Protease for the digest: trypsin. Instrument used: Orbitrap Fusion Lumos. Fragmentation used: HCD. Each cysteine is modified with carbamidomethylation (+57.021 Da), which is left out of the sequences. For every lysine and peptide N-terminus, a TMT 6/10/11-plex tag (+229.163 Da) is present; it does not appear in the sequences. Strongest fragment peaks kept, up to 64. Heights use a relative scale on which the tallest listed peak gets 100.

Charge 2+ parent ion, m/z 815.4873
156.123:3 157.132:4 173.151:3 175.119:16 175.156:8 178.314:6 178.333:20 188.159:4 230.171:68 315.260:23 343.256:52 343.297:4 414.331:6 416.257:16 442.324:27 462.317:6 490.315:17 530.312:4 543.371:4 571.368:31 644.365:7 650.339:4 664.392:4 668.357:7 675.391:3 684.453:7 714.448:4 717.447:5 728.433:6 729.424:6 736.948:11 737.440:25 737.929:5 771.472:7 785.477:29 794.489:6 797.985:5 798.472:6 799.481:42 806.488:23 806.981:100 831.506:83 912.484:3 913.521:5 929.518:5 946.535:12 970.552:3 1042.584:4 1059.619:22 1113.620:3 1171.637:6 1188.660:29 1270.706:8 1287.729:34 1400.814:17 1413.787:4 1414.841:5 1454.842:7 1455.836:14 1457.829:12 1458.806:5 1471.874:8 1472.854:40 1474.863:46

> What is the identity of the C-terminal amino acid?
Arginine [R].

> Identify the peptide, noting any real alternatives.
1. LVEIDNGKQR | high

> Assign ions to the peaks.
- parent-NH3²⁺, 806.981
- y5, 831.506
- cleaved tag, 230.171
- b1, 343.256
- b5, 799.481
- y9, 1287.729
- b3, 571.368
- y8, 1188.660
- b2, 442.324
- a1, 315.260
- parent-H2O²⁺, 806.488
- y7, 1059.619
- y5²⁺, 416.257
- y1, 175.119
- y6, 946.535
- y9-NH3, 1270.706
- b4, 684.453
- y9²⁺, 644.365
- b9²⁺, 728.433
- y8-NH3, 1171.637
- a2, 414.331
- b6, 913.521
- y6-NH3, 929.518
- y7²⁺, 530.312
- a3, 543.371
- y7-NH3, 1042.584
- b7, 970.552

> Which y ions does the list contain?
y1, y5, y6, y7, y8 and y9.